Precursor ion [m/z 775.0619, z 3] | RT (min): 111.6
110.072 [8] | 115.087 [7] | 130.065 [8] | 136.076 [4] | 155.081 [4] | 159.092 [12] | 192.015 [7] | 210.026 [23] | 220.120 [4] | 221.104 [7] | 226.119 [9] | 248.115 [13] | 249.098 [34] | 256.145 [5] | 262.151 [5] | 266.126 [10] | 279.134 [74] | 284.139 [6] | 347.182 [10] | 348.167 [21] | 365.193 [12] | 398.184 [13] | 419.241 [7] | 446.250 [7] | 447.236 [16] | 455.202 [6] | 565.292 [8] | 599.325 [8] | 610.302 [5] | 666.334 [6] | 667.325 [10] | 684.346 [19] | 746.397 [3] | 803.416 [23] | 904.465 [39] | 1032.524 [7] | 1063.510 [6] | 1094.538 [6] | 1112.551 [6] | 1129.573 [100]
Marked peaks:
y2	262.15
y5	599.33
y6	746.40
y7	803.42
y8	904.47
y9	1032.52
y10	1129.57
y10(2+)	565.29
b2	266.13
b3	365.19
b6	684.35
y10-NH3	1112.55
b2-H2O	248.12
b2-NH3	249.10
b3-H2O	347.18
b3-NH3	348.17
b4-H2O	446.25
b4-NH3	447.24
b5-NH3	610.30
b6-H2O	666.33
b6-NH3	667.33
b9-H2O	1063.51
internal-GP	155.08
internal-PQ	226.12
internal-PW-CO	256.15
internal-PW	284.14
internal-PWN	398.18
internal-GPWN	455.20
imm(H)	110.07
imm(Y)	136.08
imm(W)	159.09
Peptide: QHVVYGPWNLPQTGFSHLSR
How sure: 0.99
Calculated monoisotopic mass: 2322.1658 Da | Matched intensity: 75% | Bond coverage: 10 of 19 | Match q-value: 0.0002 | Measured neutral mass: 2322.164 Da | Order not fixed by the main ion series: Q1-H2, V4-G6, P7-L10, S16-L18, S19-R20

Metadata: Proteolytic enzyme: trypsin. Measurements were performed with Q Exactive HF as the instrument.